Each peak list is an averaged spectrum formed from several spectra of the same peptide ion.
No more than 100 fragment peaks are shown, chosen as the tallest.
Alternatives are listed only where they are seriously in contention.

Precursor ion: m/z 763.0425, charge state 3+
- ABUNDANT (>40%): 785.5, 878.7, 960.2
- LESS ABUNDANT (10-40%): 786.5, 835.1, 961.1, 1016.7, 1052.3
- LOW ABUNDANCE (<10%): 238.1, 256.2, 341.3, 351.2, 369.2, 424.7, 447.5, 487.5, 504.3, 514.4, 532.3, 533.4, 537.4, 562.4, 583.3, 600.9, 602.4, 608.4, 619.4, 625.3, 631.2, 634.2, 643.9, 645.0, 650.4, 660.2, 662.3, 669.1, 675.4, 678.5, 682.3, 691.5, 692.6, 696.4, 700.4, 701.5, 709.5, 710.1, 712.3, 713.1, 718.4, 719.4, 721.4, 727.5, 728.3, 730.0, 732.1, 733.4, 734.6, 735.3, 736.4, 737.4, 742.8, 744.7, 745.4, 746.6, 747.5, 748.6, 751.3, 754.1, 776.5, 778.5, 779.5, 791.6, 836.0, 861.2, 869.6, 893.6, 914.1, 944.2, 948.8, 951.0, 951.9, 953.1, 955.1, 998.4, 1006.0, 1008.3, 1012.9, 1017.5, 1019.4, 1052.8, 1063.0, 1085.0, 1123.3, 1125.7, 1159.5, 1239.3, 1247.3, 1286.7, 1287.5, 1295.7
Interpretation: SPALYSVGPEYDDDKYLVQK - 0.99
Elemental formula: C104H155N23O35 | Calculated mass: 2286.1056 Da | Intensity explained: 53% | Cleavages seen: 10 of 19 | Protein: Pre-mRNA-splicing factor brr2 (brr2, Q9UT24) | Residues: 971-990 | Protein's organism: Schizosaccharomyces pombe
Explained peaks: {"650.4": "y5", "778.5": "y6", "893.6": "y7", "643.9": "y10^2", "785.5": "y13^2", "835.1": "y14^2", "878.7": "y15^2", "960.2": "y16^2", "1016.7": "y17^2", "1052.3": "y18^2", "256.2": "b3", "369.2": "b4", "532.3": "b5", "619.4": "b6", "718.4": "b7", "238.1": "b3-18", "351.2": "b4-18", "533.4": "b5+i", "779.5": "y6+i"}

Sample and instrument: The sample material stems from Schizosaccharomyces pombe. Note that fragmentation was by CID. Low-resolution MS/MS; allow 0.5 m/z on fragment masses.